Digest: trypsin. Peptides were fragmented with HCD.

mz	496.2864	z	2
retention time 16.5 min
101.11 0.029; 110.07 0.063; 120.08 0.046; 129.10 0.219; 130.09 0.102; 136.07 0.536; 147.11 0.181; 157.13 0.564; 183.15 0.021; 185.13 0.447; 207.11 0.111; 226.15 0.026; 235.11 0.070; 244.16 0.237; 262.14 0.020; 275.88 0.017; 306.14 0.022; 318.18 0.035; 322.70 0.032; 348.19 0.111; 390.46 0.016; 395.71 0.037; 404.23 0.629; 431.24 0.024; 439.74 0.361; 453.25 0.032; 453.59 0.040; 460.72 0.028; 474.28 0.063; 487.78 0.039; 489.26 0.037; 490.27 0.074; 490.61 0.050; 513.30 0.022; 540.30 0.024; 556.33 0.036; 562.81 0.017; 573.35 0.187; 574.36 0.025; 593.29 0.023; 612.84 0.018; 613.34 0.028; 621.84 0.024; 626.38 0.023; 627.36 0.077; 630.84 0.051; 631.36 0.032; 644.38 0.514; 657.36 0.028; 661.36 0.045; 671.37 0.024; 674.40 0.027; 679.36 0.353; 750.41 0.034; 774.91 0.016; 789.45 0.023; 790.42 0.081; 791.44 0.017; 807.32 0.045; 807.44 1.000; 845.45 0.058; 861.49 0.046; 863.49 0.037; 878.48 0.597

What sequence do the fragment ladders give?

Precursor: m/z 496.2864; charge: 2+; neutral mass: 990.558 Da.

The y series goes from the C-terminus, and its starting value is water plus a proton (19.018):
y1 147.11: +128.09 = K
y3 318.18: +171.07 = a gap consistent with G + N
y4 474.28: +156.10 = R
y5 573.35: +99.07 = V
y6 644.38: +71.03 = A
y7 807.44: +163.06 = Y
y8 878.48: +71.04 = A
Difference between MH+ and the last y ion: 113.09 = L/I

b series, reading in from the N-terminus, initial value a proton (1.007):
b2 185.13: +184.12 = a gap consistent with A + L/I
b3 348.19: +163.06 = Y
b(n) 845.45: +497.26 = a stretch of undetermined residues
The whole peptide (MH+ - H2O) lies 128.10 above the last b ion, matching K

These singly charged ions give only part of the sequence: LAYAVR<171.07>K. Any L could be I.

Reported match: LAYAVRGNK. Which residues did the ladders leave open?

- GN: calculated 171.064, observed 171.07
Whole peptide: calculated 990.561 Da, measured 990.558.

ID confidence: very strong
Fragment matches: 807.44 is y_7 | 404.23 is y_7(2+) | 878.48 is y_8 | 157.13 is a_2 | 136.07 is Y immonium | 644.38 is y_6 | 185.13 is b_2 | 439.74 is y_8(2+) | 129.10 is y_1-18 | 573.35 is y_5 | 147.11 is y_1 | 207.11 is AY-28 internal | 348.19 is b_3 | 130.09 is y_1-17 | 790.42 is y_7-17 | 627.36 is y_6-17 | 490.27 is YAVR internal | 235.11 is AY internal | 474.28 is y_4 | 845.45 is b_8 | 487.78 is parent-17(2+) | 395.71 is y_7-17(2+) | 318.18 is y_3 | 322.70 is y_6(2+) | 101.11 is K immonium | 657.36 is b_6-17 | 306.14 is AYA internal